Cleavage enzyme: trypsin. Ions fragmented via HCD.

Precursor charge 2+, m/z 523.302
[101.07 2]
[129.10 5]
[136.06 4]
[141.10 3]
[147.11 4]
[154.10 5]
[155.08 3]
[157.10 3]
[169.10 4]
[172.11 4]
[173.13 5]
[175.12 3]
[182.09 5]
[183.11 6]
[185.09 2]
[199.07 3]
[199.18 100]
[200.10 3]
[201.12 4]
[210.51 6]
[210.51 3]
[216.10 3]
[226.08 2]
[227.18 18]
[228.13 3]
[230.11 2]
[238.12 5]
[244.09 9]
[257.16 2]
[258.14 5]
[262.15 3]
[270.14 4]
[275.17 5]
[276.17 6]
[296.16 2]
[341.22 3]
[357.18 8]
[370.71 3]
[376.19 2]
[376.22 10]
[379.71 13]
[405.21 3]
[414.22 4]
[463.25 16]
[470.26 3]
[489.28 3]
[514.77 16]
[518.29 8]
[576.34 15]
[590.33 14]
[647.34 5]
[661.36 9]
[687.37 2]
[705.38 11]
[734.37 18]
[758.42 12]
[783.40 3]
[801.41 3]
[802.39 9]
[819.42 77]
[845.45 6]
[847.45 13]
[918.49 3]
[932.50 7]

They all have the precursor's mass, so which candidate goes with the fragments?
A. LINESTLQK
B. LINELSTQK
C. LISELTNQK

The answer is B. The b and y ion matches total 9 for A, 11 for B and 5 for C.

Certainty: confident, 99%
Labelled peaks: 101.07 -> immonium Q | 129.10 -> y1-H2O | 147.11 -> y1 | 199.18 -> a2 | 216.10 -> internal-NE-CO | 226.08 -> internal-NE-H2O | 227.18 -> b2 | 228.13 -> internal-IN | 230.11 -> internal-TQ | 244.09 -> internal-NE | 257.16 -> y2-H2O | 258.14 -> y2-NH3 | 275.17 -> y2 | 341.22 -> b3 | 357.18 -> internal-INE | 376.22 -> y3 | 463.25 -> y4 | 470.26 -> b4 | 576.34 -> y5 | 687.37 -> y6-H2O | 705.38 -> y6 | 801.41 -> y7-H2O | 802.39 -> y7-NH3 | 819.42 -> y7 | 932.50 -> y8
Probable second peptide in the scan: LSSPATLNSR (2+), giving 175.12 -> y1 | 201.12 -> b2 | 262.15 -> y2 | 376.19 -> y3 | 489.28 -> y4 | 590.33 -> y5 | 661.36 -> y6 | 758.42 -> y7 | 845.45 -> y8